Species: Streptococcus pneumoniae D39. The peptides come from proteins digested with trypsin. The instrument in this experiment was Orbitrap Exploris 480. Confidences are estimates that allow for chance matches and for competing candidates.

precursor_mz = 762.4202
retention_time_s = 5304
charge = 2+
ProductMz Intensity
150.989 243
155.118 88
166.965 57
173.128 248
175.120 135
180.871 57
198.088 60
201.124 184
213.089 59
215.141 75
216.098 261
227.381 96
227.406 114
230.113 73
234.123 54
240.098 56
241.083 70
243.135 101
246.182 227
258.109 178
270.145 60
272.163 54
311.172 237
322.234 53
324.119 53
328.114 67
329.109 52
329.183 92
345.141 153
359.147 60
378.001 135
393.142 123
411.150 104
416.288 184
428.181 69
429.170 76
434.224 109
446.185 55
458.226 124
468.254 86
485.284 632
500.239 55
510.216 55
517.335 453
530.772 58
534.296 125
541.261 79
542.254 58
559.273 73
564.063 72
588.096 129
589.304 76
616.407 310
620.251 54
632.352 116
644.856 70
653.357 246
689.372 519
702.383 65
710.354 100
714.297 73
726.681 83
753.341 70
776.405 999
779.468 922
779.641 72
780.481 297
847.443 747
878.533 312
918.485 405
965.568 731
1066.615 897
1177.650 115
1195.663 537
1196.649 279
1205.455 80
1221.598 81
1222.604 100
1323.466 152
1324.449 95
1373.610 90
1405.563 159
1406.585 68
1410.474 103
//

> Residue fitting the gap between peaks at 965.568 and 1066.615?
Between the peaks lies a gap of 101.047, matching threonine (T), for which the residue mass is 101.048.

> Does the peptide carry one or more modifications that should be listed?
Nope.

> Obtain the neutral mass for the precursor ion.
Result 1522.826 Da; calc: (m/z − 1.00728) × 2.

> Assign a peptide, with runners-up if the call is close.
LSQETSVYVTGIVK
P(correct): 0.99
Runners-up: nothing close

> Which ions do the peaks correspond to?
ion	m/z
a2	173.128
b2	201.124
y2	246.182
int. TGI	272.163
b3-H2O	311.172
b3	329.183
int. SQE	345.141
y4	416.288
int. SQET	446.185
b4	458.226
y5	517.335
b5-H2O	541.261
b5	559.273
y6	616.407
y12-H2O++	653.357
y7	779.468
y8	878.533
y9	965.568
y10	1066.615
y11-H2O	1177.650
y11	1195.663

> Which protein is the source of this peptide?
Asparagine--tRNA ligase (asnS, Q04JK7), residues 73 to 86.

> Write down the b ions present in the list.
b2, b3, b4 and b5.